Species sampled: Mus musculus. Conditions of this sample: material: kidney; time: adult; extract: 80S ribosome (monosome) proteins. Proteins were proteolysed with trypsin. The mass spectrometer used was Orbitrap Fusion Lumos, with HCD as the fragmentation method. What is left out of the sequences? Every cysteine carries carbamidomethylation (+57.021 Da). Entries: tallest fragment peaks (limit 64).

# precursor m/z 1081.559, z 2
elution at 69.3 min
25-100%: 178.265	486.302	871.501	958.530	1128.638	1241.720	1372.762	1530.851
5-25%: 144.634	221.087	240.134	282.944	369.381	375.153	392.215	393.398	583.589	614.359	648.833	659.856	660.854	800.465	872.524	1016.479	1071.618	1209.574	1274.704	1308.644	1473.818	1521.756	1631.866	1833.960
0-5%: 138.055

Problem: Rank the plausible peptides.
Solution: AVSASDTGTMLGLSASVQPLTR (almost certain)

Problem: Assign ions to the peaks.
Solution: b3-H2O = 240.13, int ASDT = 375.15, y4 = 486.30, y5 = 614.36, y7 = 800.47, y8 = 871.50, y9 = 958.53, b11-H2O = 1016.48, y10 = 1071.62, y11 = 1128.64, y12 = 1241.72, y13 = 1372.76, y14 = 1473.82, y15 = 1530.85, y16 = 1631.87, y18 = 1833.96

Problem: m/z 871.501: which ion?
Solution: Ion: y8. m/z: 871.501. Corresponds to the last 8 residues (ASVQPLTR), charge 1+.

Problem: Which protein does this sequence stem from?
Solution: Solute carrier family 22 member 18 (Slc67a1, Q78KK3), residues 338 to 359 (not unique: other genes encoding it, 1).

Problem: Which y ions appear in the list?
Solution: y4, y5, y7, y8, y9, y10, y11, y12, y13, y14, y15, y16 and y18.